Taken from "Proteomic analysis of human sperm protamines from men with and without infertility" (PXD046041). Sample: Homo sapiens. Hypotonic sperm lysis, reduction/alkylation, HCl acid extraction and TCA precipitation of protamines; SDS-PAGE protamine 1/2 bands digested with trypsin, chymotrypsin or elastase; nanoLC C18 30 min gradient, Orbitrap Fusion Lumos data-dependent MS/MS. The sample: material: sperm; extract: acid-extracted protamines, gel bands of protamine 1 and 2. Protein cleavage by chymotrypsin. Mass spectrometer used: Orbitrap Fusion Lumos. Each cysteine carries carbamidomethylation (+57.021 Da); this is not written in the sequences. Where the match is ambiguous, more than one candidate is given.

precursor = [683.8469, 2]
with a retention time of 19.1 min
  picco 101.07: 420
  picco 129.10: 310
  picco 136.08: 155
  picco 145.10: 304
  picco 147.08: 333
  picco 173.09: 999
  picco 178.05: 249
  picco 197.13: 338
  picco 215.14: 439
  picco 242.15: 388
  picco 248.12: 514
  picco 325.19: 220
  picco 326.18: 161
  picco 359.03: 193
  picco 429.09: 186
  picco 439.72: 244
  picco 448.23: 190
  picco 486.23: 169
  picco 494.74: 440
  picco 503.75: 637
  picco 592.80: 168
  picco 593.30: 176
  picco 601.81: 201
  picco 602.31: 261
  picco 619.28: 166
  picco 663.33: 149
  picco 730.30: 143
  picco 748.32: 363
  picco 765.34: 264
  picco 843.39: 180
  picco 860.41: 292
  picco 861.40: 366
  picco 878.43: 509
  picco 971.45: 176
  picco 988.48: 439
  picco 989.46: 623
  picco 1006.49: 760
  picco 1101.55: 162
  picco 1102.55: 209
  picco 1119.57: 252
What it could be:
1. QSKYEELQITAG | 90%
Modifications: none; Calculated mass: 1365.6776 Da; Matched intensity: 78%; Bonds covered: 5 of 11; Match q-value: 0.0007; Protein: Keratin, type II cytoskeletal 1 (KRT1, P04264); Position in protein: 374-385; Species: Homo sapiens; Peptide ends: one end was not made by the enzyme; Stretches of unproven order: Q1-E6, A11-G12
Explained peaks:
147.08	y2
248.12	y3
765.34	b6
878.43	b7
439.72	b7²⁺
1006.49	b8
503.75	b8²⁺
1119.57	b9
619.28	b5-NH3
748.32	b6-NH3
860.41	b7-H2O
861.40	b7-NH3
988.48	b8-H2O
989.46	b8-NH3
494.74	b8-H2O²⁺
1102.55	b9-NH3
601.81	b10-H2O²⁺
602.31	b10-NH3²⁺
101.07	a1
145.10	int TA-CO
173.09	int TA
197.13	int IT-H2O
215.14	int IT
242.15	int LQ
136.08	Y immonium